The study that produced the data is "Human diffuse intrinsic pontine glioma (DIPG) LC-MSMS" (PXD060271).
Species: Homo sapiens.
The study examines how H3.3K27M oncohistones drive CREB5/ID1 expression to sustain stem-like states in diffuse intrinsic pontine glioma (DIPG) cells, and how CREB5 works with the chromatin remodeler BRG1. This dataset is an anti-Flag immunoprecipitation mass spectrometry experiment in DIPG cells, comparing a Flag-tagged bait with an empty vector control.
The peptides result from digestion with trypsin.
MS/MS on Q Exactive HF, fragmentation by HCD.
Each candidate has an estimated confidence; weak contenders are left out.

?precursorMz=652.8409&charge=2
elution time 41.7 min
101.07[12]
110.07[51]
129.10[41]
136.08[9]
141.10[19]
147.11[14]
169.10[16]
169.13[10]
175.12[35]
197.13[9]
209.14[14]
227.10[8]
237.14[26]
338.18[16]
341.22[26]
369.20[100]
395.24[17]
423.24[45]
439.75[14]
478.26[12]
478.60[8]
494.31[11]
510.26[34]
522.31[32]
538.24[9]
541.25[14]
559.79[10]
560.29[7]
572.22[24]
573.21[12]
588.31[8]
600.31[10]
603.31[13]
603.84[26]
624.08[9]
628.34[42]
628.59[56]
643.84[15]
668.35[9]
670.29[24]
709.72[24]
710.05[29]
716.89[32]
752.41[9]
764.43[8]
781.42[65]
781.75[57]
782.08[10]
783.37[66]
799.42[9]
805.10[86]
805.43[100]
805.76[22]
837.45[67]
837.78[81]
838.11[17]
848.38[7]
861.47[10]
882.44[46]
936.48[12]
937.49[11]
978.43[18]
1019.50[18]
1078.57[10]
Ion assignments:
- y1, 175.12
- y2, 369.20
- y4, 541.25
- y5, 670.29
- y6, 783.37
- y7, 882.44
- y8, 1019.50
- y8++, 510.26
- y9++, 559.79
- y10++, 603.31
- b4, 423.24
- b5, 522.31
- b7, 764.43
- b9, 936.48
- b2-H2O, 169.10
- a4, 395.24
- a5, 494.31
- precursor-H2O++, 643.84
- H immonium, 110.07
Interpretation: VSVHVIEGDH[+57.0215]R
P(correct): 90%
Modified residues: carbamidomethylation on H10 | Share of listed intensity explained: 34% | Protein: Fatty acid synthase (FASN, P49327) | Residues: 2472-2482